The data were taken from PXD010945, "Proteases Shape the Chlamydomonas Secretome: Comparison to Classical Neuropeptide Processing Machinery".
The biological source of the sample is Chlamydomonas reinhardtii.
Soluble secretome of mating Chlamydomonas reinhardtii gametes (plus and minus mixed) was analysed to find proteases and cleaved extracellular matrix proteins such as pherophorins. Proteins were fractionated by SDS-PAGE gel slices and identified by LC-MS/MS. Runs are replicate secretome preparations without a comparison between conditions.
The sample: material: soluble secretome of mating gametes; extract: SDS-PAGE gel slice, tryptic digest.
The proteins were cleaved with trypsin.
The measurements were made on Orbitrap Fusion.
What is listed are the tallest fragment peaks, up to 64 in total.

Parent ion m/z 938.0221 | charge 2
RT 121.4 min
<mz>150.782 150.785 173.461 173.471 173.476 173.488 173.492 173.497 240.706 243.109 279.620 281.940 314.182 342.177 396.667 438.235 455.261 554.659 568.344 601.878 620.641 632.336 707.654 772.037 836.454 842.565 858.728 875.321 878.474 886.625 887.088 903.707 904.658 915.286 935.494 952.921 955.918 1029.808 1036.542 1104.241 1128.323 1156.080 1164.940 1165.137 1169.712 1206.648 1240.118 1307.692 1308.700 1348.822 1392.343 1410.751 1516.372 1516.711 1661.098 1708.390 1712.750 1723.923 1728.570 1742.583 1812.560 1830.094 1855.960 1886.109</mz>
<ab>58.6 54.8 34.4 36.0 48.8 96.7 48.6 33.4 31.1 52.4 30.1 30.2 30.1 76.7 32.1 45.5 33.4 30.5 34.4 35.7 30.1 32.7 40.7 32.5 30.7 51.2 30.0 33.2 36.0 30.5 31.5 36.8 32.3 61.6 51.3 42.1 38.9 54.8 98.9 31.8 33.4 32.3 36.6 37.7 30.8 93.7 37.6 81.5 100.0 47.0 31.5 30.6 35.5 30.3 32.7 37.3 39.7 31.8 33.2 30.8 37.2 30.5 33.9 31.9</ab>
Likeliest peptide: GANVLLTGITGFVGSELAR
How sure: very strong
Alternatives: none found
PTMs: none
Theoretical neutral mass: 1874.0262 Da
Error: +1.9 ppm
Share of listed intensity explained: 28%
Backbone bonds with an ion: 9 of 18
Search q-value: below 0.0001
Protein: Flavanone 4-reductase (CHLRE_13g569350v5, A0A2K3CZN9)
Protein positions: 16-34
Species: Chlamydomonas reinhardtii
Measured neutral mass: 1874.030 Da
Order not fixed by the main ion series: G1-N3, G8-I9, F12-V13, G14-R19
Identified fragments: b3+ (243.109), a4+ (314.182), b4+ (342.177), b5-NH3+ (438.235), b5+ (455.261), b6+ (568.344), y6+ (632.336), y8+ (878.474), y9+ (935.494), y10+ (1036.542), y12+ (1206.648), y13+ (1307.692), y13+ isotope (1308.700)